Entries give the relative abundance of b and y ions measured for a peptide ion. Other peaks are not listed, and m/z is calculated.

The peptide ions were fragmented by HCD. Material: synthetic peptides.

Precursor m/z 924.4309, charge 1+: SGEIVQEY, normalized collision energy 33
145.0608 -> I=10 b2
182.0812 -> I=26 y1
274.1034 -> I=100 b3
311.1237 -> I=4 y2
387.1874 -> I=52 b4
439.1823 -> I=8 y3
486.2558 -> I=15 b5
538.2507 -> I=2 y4
614.3144 -> I=3 b6
743.3570 -> I=4 b7

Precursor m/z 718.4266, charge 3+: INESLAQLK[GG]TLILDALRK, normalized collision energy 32
147.1128 -> I=9 y1
228.1343 -> I=74 b2
357.1768 -> I=21 b3
414.7687 -> I=10 y7++
444.2089 -> I=13 b4
487.3351 -> I=45 y4
602.3621 -> I=44 y5
642.9036 -> I=13 y10++
699.4456 -> I=17 y11++
715.4461 -> I=96 y6
756.3887 -> I=9 b7
763.4749 -> I=25 y12++
798.9934 -> I=99 y13++
828.5302 -> I=66 y7
855.5355 -> I=45 y14++
869.4727 -> I=15 b8
899.0515 -> I=88 y15++
941.6143 -> I=33 y8
963.5728 -> I=89 y16++
1020.5942 -> I=100 y17++
1042.6619 -> I=82 y9
1284.7998 -> I=26 y10
1325.7423 -> I=11 b11
1397.8839 -> I=19 y11
1525.9424 -> I=11 y12

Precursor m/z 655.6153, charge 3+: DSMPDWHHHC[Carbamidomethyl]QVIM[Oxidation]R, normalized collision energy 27
175.1190 -> I=1 y1
203.0663 -> I=8 b2
411.7017 -> I=1 y6++
480.2311 -> I=5 y7++
548.7606 -> I=7 y8++
617.2900 -> I=10 y9++
710.3297 -> I=13 y10++
767.8431 -> I=8 y11++
816.3696 -> I=100 y12++
822.3961 -> I=3 y6
881.8898 -> I=7 y13++
959.4550 -> I=3 y7
1006.3836 -> I=1 b8

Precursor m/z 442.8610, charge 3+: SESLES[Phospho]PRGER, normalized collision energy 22
175.1190 -> I=2 y1
217.0819 -> I=29 b2
304.1139 -> I=3 b3
307.6721 -> I=18 y5++
391.1713 -> I=3 y6++
455.6926 -> I=5 y7++
512.2346 -> I=11 y8++
555.7506 -> I=100 y9++
614.3369 -> I=2 y5
620.2719 -> I=2 y10++

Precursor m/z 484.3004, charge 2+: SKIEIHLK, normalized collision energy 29
147.1128 -> I=10 y1
216.1343 -> I=45 b2
260.1969 -> I=10 y2
329.2183 -> I=14 b3
354.7056 -> I=4 b6++
376.7369 -> I=2 y6++
397.2558 -> I=15 y3
411.2476 -> I=1 b7++
440.7844 -> I=13 y7++
458.2609 -> I=4 b4
510.3398 -> I=15 y4
571.3450 -> I=3 b5
639.3824 -> I=40 y5
708.4039 -> I=11 b6
752.4665 -> I=100 y6
821.4880 -> I=7 b7